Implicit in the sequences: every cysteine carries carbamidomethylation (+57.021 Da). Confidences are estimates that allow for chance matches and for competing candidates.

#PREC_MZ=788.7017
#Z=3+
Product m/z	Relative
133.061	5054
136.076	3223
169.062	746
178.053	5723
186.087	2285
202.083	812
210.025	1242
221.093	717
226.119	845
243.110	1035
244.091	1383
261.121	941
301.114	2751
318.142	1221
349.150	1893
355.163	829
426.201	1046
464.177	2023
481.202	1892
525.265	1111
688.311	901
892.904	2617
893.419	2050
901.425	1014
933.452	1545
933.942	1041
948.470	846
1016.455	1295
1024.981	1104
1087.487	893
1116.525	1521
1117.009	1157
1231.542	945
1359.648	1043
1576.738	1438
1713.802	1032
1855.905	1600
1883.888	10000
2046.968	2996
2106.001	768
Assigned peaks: y1 +N at 133.061, y2 +Q at 261.121, y3 +G at 318.142, y4 +Y at 481.202, b2 +NS at 202.083, b6 at 688.311, b9 +GGV at 901.425, b10 +D at 1016.455, b11 +A at 1087.487, b13 +SG at 1231.542, b14 +K at 1359.648, b17 +PQE at 1713.802, b18^2 +A at 892.904, b19 +V at 1883.888, b20 +Y at 2046.968, b22^2 +GQ at 1116.525, y2-H2O at 243.110, y2-NH3 at 244.091, y3-NH3 at 301.114, y4-NH3 at 464.177, y19-NH3^2 at 948.470, y22-NH3^2 at 1117.009, b19-H2O^2 at 933.452, b19-NH3^2 at 933.942, a19 at 1855.905, internal GQ at 186.087, internal YG at 221.093, internal PQ at 226.119, internal YGQ at 349.150, internal PQE at 355.163, internal PQEA at 426.201, immonium Y at 136.076
Hits: {"NSSYVHGGVDASGKPQEAVYGQN": 0.99}
Chemical formula: C100H150N30O37; Calculated mass: 2363.0778 Da; Precursor mass error: +2.3 ppm; Share of listed intensity explained: 80%; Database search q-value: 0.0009; Taxon: Homo sapiens; Residues the ladder does not order: N1-S2, S3-H6, G7-V9, S12-G13, P15-E17

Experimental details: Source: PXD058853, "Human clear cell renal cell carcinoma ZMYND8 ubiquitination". Organism(s): Homo sapiens. The study asks how the ubiquitin ligase adaptor SPOP modifies ZMYND8 in clear cell renal cell carcinoma and drives mTOR inhibitor resistance. For this dataset, tagged ZMYND8 was co-expressed with ubiquitin and SPOP in 293T cells and immunopurified (anti-HA or anti-Flag) to map ubiquitination sites. Sample conditions: strain: HEK293T; material: cell lysate immunoprecipitate; genotype: overexpression of tagged ZMYND8, ubiquitin and SPOP. Proteolysis: trypsin. Recorded on LTQ Orbitrap Elite. These are deconvoluted peaks, so an ion of higher charge, the precursor included, can appear at its 1+ m/z.